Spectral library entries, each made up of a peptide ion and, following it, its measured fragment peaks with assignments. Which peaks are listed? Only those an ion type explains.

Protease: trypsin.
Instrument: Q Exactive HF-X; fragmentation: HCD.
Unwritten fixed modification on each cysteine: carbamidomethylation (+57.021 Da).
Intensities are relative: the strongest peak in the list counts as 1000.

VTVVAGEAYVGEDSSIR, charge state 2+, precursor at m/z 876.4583
136.08 (375) = immonium Y
171.12 (87) = internal-VA
171.15 (118) = internal-VV-CO
173.13 (108) = a2
175.12 (142) = y1
183.12 (214) = b2-H2O
199.15 (99) = internal-VV
201.13 (284) = b2
207.12 (202) = internal-AY-CO
235.11 (319) = internal-AY
258.11 (76) = internal-AGE
270.19 (89) = internal-VVA
282.19 (1000) = b3-H2O
300.20 (447) = b3
357.18 (80) = internal-VAGE
371.23 (258) = internal-TVVA
371.27 (106) = a4
399.27 (245) = b4
452.29 (129) = b5-H2O
462.27 (238) = y4
470.30 (87) = b5
577.30 (126) = y5
638.36 (60) = b7-H2O
656.37 (56) = b7
699.41 (61) = a8
706.35 (83) = y6
709.40 (166) = b8-H2O
727.41 (469) = b8
763.37 (705) = y7
862.44 (464) = y8
872.46 (60) = b9-H2O
1025.50 (541) = y9
1096.54 (509) = y10
1225.59 (224) = y11
1282.61 (922) = y12
1353.65 (707) = y13
1452.72 (199) = y14
Estimated confidence: firm, 99%